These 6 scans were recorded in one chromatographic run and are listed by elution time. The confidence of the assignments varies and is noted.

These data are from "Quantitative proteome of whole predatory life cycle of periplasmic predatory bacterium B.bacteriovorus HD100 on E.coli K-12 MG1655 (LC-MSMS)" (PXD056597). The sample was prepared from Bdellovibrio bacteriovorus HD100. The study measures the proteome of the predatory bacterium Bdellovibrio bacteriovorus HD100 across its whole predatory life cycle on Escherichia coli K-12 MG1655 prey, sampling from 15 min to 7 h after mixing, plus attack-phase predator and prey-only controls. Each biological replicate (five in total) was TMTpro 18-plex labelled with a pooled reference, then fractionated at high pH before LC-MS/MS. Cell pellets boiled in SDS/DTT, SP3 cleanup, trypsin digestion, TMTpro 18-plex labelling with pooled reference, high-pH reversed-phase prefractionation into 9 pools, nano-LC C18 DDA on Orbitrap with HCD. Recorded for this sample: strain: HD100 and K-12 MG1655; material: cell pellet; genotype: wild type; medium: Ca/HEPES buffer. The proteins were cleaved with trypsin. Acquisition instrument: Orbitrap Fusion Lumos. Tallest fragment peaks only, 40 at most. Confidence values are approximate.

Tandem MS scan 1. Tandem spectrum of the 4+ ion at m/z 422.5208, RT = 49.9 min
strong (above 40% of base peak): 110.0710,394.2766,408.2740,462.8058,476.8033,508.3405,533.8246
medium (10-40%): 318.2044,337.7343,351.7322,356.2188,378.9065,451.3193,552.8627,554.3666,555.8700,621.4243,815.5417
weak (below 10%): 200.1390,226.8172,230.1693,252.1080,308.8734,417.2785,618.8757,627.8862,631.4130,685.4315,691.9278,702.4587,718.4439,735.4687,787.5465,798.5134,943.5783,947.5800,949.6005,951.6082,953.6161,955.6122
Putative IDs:
- [+304.2071]-RAGLLHNIGK[+304.2071], probability 99%
Modifications: a TMTpro tag on the N-terminus and a TMTpro tag on K10
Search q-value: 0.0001
Measured neutral mass: 1686.054 Da
Order not fixed by the main ion series: R1-L4
Matched peaks:
| m/z | ion |
|---|---|
| 451.3193 | y(1) |
| 508.3405 | y(2) |
| 621.4243 | y(3) |
| 735.4687 | y(4) |
| 702.4587 | b(4) |
| 351.7322 | b(4) 2+ |
| 815.5417 | b(5) |
| 408.2740 | b(5) 2+ |
| 476.8033 | b(6) 2+ |
| 318.2044 | b(6) 3+ |
| 533.8246 | b(7) 2+ |
| 356.2188 | b(7) 3+ |
| 618.8757 | b(9) 2+ |
| 718.4439 | y(4)-NH3 |
| 685.4315 | b(4)-NH3 |
| 798.5134 | b(5)-NH3 |
| 787.5465 | a(5) |
| 252.1080 | internal HN |
| 110.0710 | imm. H |

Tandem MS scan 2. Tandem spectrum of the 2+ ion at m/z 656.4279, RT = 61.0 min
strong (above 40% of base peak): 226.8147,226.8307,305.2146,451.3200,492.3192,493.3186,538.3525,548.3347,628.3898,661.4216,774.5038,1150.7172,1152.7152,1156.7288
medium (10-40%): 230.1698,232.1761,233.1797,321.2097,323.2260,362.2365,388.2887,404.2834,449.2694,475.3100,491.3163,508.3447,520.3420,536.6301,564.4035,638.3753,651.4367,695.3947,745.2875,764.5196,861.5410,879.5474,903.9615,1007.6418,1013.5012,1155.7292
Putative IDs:
- [+304.2071]-GSVLLSK[+304.2071], probability 99%
Modifications: a TMTpro tag on the N-terminus and a TMTpro tag on K7
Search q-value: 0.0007
Measured neutral mass: 1310.841 Da
Order not fixed by the main ion series: none
Matched peaks:
| m/z | ion |
|---|---|
| 451.3200 | y(1) |
| 538.3525 | y(2) |
| 651.4367 | y(3) |
| 764.5196 | y(4) |
| 362.2365 | b(1) |
| 449.2694 | b(2) |
| 548.3347 | b(3) |
| 661.4216 | b(4) |
| 774.5038 | b(5) |
| 861.5410 | b(6) |
| 520.3420 | a(3) |
| 305.2146 | intact tag |

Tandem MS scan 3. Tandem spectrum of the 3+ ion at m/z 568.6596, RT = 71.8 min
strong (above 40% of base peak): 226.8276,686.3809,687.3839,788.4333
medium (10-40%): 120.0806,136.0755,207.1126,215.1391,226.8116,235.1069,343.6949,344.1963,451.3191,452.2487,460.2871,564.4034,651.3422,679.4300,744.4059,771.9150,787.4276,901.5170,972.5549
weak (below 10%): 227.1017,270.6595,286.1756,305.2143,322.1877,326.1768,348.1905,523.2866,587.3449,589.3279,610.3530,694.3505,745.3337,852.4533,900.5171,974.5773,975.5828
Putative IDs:
- [+304.2071]-M[+15.9949]AQLNFDLK[+304.2071], probability 99%
Modifications: a TMTpro tag on the N-terminus, oxidation on M1 and a TMTpro tag on K9
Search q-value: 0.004
Measured neutral mass: 1702.957 Da
Order not fixed by the main ion series: L4-F6
Matched peaks:
| m/z | ion |
|---|---|
| 451.3191 | y(1) |
| 564.4034 | y(2) |
| 679.4300 | y(3) |
| 452.2487 | b(1) |
| 523.2866 | b(2) |
| 651.3422 | b(3) |
| 587.3449 | b(3)-CH4SO |
| 120.0806 | imm. F |
| 305.2143 | intact tag |

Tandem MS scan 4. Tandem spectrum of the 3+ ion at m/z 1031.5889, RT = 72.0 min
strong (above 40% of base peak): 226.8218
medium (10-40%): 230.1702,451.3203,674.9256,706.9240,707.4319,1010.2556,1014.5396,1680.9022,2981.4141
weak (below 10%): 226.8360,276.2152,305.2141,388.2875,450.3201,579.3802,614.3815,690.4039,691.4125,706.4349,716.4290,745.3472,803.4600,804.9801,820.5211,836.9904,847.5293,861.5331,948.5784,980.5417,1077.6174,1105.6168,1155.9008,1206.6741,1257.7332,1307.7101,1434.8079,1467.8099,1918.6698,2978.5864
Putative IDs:
- [+304.2071]-M[+15.9949]TNLSLK[+304.2071]PYLTEEQIQQK[+304.2071], probability 50%
- [+304.2071]-M[+15.9949]TNLSLK[+304.2071]PYITEEQIQQK[+304.2071], probability 50%
Leucine and isoleucine cannot be told apart here.
Measured neutral mass: 3091.745 Da
Matched peaks (top candidate):
| m/z | ion |
|---|---|
| 451.3203 | y(1) |
| 579.3802 | y(2) |
| 707.4319 | y(3) |
| 820.5211 | y(4) |
| 948.5784 | y(5) |
| 1077.6174 | y(6) |
| 1206.6741 | y(7) |
| 1307.7101 | y(8) |
| 1680.9022 | y(11) |
| 980.5417 | b(6) |
| 706.9240 | b(7) 2+ |
| 836.9904 | b(9) 2+ |
| 690.4039 | y(3)-NH3 |
| 716.4290 | b(4)-CH4SO |
| 803.4600 | b(5)-CH4SO |
| 1010.2556 | precursor-CH4SO 3+ |
| 305.2141 | intact tag |

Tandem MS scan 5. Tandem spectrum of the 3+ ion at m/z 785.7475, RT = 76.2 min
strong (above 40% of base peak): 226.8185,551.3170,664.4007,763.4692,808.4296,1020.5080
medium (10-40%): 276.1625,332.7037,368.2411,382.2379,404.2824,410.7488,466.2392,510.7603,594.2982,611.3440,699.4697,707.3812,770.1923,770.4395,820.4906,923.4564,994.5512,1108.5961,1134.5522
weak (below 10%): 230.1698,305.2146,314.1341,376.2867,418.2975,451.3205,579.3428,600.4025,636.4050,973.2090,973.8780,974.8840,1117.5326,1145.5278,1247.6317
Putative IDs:
- [+304.2071]-VM[+15.9949]LVGSSNLNPDTLQGSFR, probability 99%
Modifications: a TMTpro tag on the N-terminus and oxidation on M2
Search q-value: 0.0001
Measured neutral mass: 2354.221 Da
Order not fixed by the main ion series: G16-R19
Matched peaks:
| m/z | ion |
|---|---|
| 466.2392 | y(4) |
| 594.2982 | y(5) |
| 707.3812 | y(6) |
| 808.4296 | y(7) |
| 923.4564 | y(8) |
| 1020.5080 | y(9) |
| 510.7603 | y(9) 2+ |
| 1134.5522 | y(10) |
| 1247.6317 | y(11) |
| 404.2824 | b(1) |
| 551.3170 | b(2) |
| 664.4007 | b(3) |
| 763.4692 | b(4) |
| 820.4906 | b(5) |
| 994.5512 | b(7) |
| 1108.5961 | b(8) |
| 1117.5326 | y(10)-NH3 |
| 600.4025 | b(3)-CH4SO |
| 699.4697 | b(4)-CH4SO |
| 376.2867 | a(1) |
| 636.4050 | a(3) |
| 314.1341 | internal PDT |
| 305.2146 | intact tag |

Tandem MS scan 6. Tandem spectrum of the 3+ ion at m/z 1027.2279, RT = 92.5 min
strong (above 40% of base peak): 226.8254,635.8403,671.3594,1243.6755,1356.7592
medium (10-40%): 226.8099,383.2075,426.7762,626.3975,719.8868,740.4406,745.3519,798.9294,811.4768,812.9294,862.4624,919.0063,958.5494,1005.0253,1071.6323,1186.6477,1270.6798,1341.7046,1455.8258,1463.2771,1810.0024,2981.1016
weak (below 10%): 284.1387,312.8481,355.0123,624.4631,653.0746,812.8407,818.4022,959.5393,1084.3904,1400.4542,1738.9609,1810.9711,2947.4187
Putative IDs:
- [+304.2071]-K[+304.2071]DESSDAPWVLGDLFANPLLQR, probability 99%
Modifications: a TMTpro tag on the N-terminus and a TMTpro tag on K1
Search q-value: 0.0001
Measured neutral mass: 3078.662 Da
Order not fixed by the main ion series: K1-D2, E3-D6, P18-R22
Matched peaks:
| m/z | ion |
|---|---|
| 626.3975 | y(5) |
| 740.4406 | y(6) |
| 811.4768 | y(7) |
| 958.5494 | y(8) |
| 1071.6323 | y(9) |
| 1186.6477 | y(10) |
| 1243.6755 | y(11) |
| 1356.7592 | y(12) |
| 1455.8258 | y(13) |
| 1738.9609 | y(15) |
| 1810.0024 | y(16) |
| 426.7762 | b(2) 2+ |
| 1270.6798 | b(6) |
| 635.8403 | b(6) 2+ |
| 1341.7046 | b(7) |
| 671.3594 | b(7) 2+ |
| 719.8868 | b(8) 2+ |
| 812.9294 | b(9) 2+ |
| 862.4624 | b(10) 2+ |
| 919.0063 | b(11) 2+ |
| 1005.0253 | b(13) 2+ |
| 284.1387 | internal PW |
| 383.2075 | internal PWV |